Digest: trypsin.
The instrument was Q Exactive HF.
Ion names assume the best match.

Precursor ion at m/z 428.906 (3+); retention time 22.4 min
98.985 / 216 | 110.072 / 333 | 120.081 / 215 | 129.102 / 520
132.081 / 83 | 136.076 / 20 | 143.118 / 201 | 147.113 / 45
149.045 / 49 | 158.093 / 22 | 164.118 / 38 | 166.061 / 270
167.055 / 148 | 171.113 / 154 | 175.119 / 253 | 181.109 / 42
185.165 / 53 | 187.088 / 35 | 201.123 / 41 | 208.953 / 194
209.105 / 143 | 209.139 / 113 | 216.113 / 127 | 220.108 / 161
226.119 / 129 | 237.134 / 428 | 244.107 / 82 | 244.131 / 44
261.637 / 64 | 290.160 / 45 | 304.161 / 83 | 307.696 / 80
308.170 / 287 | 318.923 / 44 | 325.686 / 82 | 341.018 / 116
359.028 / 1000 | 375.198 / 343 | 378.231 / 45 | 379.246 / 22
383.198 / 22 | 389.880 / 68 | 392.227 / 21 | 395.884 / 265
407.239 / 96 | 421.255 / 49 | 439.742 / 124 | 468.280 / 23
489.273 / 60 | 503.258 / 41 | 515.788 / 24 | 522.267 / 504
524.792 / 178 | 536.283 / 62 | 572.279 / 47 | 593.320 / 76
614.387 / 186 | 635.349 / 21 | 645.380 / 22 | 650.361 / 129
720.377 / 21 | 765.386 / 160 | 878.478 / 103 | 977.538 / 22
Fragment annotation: {"y1+ +R": 175.119, "y2+ +E": 304.161, "y3+ +A": 375.198, "y4+ +F": 522.267, "y4++": 261.637, "y5+ +K": 650.361, "y5++": 325.686, "y6+ +D": 765.386, "y6++": 383.198, "y7+ +I": 878.478, "y7++": 439.742, "y8+ +V": 977.538, "y8++": 489.273, "y9++ +A": 524.792, "y10++ +H": 593.320, "y10+++": 395.884, "b2+ +VH": 237.134, "b3+ +A": 308.170, "b4+ +V": 407.239, "b6+ +ID": 635.349, "y1-NH3+": 158.093, "y9-H2O++": 515.788, "b3-H2O+": 290.160, "a2+": 209.139, "a4+": 379.246, "int AV-CO": 143.118, "int AV": 171.113, "int HA-CO": 181.109, "int HA": 209.105, "int DK": 244.131, "int HAVI": 421.255, "imm. H": 110.072, "imm. F": 120.081}
Potential peptides:
- VHAVIDKFAER (prob. 99%)
Modifications: none
Monoisotopic mass: 1283.6986 Da
Share of listed intensity explained: 54%
Bonds covered: 10 of 10
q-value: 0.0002
Observed mass: 1283.696 Da